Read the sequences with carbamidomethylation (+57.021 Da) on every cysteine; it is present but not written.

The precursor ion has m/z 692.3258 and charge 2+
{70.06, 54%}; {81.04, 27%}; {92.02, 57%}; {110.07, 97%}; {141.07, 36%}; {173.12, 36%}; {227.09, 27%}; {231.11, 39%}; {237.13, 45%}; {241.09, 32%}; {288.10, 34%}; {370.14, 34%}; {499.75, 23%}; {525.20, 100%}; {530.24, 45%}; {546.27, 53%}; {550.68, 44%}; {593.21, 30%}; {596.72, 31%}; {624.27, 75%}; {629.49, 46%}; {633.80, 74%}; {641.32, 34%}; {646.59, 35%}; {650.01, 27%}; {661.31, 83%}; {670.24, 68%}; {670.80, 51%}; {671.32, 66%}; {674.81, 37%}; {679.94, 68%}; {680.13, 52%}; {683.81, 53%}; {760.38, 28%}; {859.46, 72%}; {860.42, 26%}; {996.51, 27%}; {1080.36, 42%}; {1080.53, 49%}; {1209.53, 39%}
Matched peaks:
ion	m/z
b5	525.20
imm H	110.07
y5	661.31
b6	624.27
y11-NH3++	633.80
y7	859.46
parent-NH3++	683.81
b11	1209.53
a3	231.11
b4-H2O	370.14
b3-H2O	241.09
y6	760.38
y8	996.51
Potential peptides: {"[Carbamyl]-GGTEHVVDELER": "less likely, 30%"}

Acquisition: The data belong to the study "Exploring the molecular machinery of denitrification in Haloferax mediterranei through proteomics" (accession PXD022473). organism=Haloferax mediterranei ATCC 33500. Sample details: strain: R-4 (ATCC 33500); material: membrane fraction (detergent micelles); genotype: wild type; treatment: anaerobic with 50 mM nitrate (denitrifying); time: 6 days anaerobic incubation; medium: 20% salt water with 0.5% yeast extract; extract: Triton X-100 solubilised membrane proteins; method: reversed-phase peptide LC, positive ESI QTOF, Auto MS/MS. The protease used was trypsin. Fragmentation was carried out by CID.